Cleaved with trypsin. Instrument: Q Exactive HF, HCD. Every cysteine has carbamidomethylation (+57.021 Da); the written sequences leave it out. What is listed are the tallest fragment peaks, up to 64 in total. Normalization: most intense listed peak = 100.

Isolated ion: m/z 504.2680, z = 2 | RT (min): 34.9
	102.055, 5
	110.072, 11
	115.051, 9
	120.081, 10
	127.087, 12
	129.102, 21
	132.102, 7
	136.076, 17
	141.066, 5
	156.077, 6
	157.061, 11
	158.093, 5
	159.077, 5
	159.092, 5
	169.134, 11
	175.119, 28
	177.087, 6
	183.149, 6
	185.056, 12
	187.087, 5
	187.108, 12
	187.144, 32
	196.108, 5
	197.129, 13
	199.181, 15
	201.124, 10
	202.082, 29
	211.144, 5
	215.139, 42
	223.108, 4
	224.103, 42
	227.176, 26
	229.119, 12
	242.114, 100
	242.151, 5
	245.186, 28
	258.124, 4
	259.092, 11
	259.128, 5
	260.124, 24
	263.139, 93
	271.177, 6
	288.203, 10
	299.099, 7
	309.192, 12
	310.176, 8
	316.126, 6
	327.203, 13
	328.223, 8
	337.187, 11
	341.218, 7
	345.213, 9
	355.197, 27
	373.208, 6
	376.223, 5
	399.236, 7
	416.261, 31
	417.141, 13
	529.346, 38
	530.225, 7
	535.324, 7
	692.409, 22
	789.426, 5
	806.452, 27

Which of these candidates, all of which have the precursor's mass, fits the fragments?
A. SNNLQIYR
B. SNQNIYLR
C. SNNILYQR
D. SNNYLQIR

Result: D, SNNYLQIR. The b and y ion matches total 5 for A, 4 for B, 5 for C and 8 for D.

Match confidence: very strong
Assignments: {"529.346": "y4", "416.261": "y3", "202.082": "b2", "175.119": "y1", "806.452": "y6", "692.409": "y5", "136.076": "Imm-Y", "185.056": "b2-17", "288.203": "y2", "299.099": "b3-17", "399.236": "y3-17", "316.126": "b3", "271.177": "y2-17", "789.426": "y6-17", "158.093": "y1-17"}